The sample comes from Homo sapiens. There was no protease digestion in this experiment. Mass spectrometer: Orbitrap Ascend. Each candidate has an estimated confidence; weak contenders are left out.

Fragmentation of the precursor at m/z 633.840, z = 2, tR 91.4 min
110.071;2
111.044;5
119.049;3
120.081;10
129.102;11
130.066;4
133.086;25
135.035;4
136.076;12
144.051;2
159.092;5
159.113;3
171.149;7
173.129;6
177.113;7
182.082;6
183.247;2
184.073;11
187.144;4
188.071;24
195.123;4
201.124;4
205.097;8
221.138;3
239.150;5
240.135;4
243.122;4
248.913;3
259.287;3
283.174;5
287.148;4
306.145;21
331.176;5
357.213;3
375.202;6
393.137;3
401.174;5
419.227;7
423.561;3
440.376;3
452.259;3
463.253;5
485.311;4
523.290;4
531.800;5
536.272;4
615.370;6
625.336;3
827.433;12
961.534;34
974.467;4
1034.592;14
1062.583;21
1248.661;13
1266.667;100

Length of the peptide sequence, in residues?
A total of 10 residues.

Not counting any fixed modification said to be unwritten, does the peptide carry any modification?
No reportable modification.

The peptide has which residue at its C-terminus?
Tryptophan, written W.

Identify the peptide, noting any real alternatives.
KLDKESFLTW
Certainty: 0.99

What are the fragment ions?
{"1266.667": "parent", "961.534": "b8", "306.145": "y2", "1062.583": "b9", "1034.592": "a9", "120.081": "immonium F", "205.097": "y1", "419.227": "y3", "531.800": "b9++", "159.092": "immonium W", "485.311": "b4", "357.213": "b3"}

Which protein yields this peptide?
Transcriptional coactivator YAP1 (YAP1, P46937), residues 494 to 503.

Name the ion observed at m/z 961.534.
The m/z 961.534 peak is b8, meaning the first 8 residues (KLDKESFL), charge 1+.

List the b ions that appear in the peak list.
b3, b4, b8 and b9.